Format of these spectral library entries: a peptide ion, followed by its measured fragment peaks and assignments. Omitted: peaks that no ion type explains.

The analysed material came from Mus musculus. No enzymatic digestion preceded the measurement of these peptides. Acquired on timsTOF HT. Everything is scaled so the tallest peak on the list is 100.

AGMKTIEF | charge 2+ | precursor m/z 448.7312
277.12=49% "y2-H2O";
317.16=12% "int GMK";
388.20=38% "b4";
418.21=23% "int GMKT";
471.24=56% "b5-H2O";
472.28=17% "int KTIE";
489.25=73% "b5";
574.34=35% "a6";
584.32=100% "b6-H2O";
602.33=81% "b6";
637.36=17% "y5";
713.37=13% "b7-H2O";
731.38=67% "b7";
825.42=13% "y7"
Confidence: high, 99%